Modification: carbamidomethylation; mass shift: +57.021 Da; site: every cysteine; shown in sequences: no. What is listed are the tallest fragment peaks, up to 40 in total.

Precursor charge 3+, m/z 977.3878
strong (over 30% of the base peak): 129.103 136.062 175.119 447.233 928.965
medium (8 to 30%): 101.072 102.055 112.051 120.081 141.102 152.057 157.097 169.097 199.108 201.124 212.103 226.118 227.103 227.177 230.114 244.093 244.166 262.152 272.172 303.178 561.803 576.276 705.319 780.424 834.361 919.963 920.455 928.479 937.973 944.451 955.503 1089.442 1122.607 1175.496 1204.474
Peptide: GVDDIVRAEEEDGGGEDGS[Phospho]EEEEGSGAR
Confidence: 0.90
Other candidates: none
Explained intensity: 34%
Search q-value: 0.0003
Protein match: Uncharacterized protein (NCU10622, A7UX77)
Species: Neurospora crassa
Residues the ladder does not order: G1-V2, D3-E20, G24-S25, G26-A27
Explained peaks: {"a2": 129.103, "y1": 175.119, "y5": 447.233, "y7": 705.319, "y6": 576.276, "immonium E": 102.055, "y8": 834.361, "b2": 157.097, "y11-H3PO4": 1089.442, "y3": 303.178, "int. GGE": 244.093, "y12-H3PO4": 1204.474}

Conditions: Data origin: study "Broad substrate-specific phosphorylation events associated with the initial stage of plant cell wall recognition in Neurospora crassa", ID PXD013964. Species: Neurospora crassa. Recorded for this sample: strain: FGSC 2489; genotype: wild type; medium: Vogel's salts, pre-grown on 2% sucrose; treatment: D-xylose; dose: 2 mM; time: 2 minute; extract: IMAC phosphopeptide enrichment. The enzyme used for digestion was trypsin. Run on Q Exactive.